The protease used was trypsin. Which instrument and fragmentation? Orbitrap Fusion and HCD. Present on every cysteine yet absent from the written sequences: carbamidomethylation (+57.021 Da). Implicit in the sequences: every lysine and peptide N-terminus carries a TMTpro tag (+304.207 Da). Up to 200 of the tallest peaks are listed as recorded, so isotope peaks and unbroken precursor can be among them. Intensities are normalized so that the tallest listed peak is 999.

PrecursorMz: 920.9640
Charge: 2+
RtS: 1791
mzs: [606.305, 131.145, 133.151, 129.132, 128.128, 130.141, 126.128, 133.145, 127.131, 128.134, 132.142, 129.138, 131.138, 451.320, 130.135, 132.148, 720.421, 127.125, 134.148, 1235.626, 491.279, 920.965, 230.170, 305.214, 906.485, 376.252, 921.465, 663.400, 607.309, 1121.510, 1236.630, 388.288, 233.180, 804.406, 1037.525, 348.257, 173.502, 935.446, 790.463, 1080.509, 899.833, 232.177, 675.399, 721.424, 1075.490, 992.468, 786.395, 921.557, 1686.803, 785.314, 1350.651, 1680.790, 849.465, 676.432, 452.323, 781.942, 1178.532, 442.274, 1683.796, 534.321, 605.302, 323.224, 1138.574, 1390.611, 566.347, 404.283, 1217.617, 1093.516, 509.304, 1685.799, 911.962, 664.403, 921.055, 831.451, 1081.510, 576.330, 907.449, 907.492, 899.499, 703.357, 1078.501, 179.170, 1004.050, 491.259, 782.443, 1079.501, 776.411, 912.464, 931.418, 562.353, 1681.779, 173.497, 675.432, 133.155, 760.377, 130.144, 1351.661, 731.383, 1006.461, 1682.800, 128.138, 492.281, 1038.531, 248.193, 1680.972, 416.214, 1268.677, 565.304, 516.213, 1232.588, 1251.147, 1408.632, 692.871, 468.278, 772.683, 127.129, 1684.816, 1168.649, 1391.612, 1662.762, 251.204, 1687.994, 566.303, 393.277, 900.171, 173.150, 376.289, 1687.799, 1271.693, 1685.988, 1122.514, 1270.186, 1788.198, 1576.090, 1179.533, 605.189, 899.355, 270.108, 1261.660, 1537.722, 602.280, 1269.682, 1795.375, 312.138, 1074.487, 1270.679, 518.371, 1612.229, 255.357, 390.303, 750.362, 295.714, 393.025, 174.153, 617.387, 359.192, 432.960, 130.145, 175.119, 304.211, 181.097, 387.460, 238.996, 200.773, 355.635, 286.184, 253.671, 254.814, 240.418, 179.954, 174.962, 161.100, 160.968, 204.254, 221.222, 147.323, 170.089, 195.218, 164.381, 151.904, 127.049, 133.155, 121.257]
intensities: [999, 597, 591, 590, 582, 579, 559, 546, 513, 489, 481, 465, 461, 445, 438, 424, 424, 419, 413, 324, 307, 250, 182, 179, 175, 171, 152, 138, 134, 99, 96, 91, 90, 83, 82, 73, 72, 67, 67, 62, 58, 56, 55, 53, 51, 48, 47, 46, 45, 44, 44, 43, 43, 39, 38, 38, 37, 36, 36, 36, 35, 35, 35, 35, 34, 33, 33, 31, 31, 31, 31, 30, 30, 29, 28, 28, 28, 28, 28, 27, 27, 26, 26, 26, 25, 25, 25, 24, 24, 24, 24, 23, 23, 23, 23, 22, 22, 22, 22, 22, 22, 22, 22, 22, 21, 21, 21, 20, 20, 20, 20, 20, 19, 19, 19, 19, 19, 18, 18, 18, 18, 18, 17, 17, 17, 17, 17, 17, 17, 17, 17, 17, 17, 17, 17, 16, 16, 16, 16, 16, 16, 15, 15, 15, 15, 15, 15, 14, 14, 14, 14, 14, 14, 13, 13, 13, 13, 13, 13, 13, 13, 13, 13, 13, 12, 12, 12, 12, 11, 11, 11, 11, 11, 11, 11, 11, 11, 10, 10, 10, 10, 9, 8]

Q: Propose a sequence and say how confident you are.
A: ADDPTMGEGPDK, very high, 99%

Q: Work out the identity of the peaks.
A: 126.128 -> reporter, 127.125 -> reporter, 127.129 -> reporter, 127.131 -> reporter, 128.128 -> reporter, 128.134 -> reporter, 128.138 -> reporter, 129.132 -> reporter, 129.138 -> reporter, 130.135 -> reporter, 130.141 -> reporter, 130.144 -> reporter, 130.145 -> reporter, 131.138 -> reporter, 131.145 -> reporter, 132.142 -> reporter, 132.148 -> reporter, 133.145 -> reporter, 133.151 -> reporter, 133.155 -> reporter, 133.155 -> reporter, 134.148 -> reporter, 270.108 -> int GPD, 305.214 -> intact tag, 348.257 -> a1, 376.252 -> b1, 451.320 -> y1, 452.323 -> y1 iso1, 491.279 -> b2, 492.281 -> b2 iso1, 516.213 -> int PTMGE, 566.347 -> y2, 606.305 -> b3, 607.309 -> b3 iso1, 663.400 -> y3, 664.403 -> y3 iso1, 703.357 -> b4, 720.421 -> y4, 721.424 -> y4 iso1, 776.411 -> a5, 786.395 -> b5-H2O, 804.406 -> b5, 831.451 -> y5-H2O, 849.465 -> y5, 906.485 -> y6, 907.449 -> a6, 907.492 -> y6 iso1, 911.962 -> parent-H2O++, 912.464 -> parent-H2O++ iso1, 920.965 -> parent++, 921.465 -> parent++ iso1, 935.446 -> b6, 992.468 -> b7, 1037.525 -> y7, 1038.531 -> y7 iso1, 1093.516 -> a8, 1121.510 -> b8, 1122.514 -> b8 iso1, 1138.574 -> y8, 1178.532 -> b9, 1179.533 -> b9 iso1, 1217.617 -> y9-H2O, 1235.626 -> y9, 1236.630 -> y9 iso1, 1350.651 -> y10, 1351.661 -> y10 iso1, 1390.611 -> b11, 1391.612 -> b11 iso1

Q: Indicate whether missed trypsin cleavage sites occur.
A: No missed sites.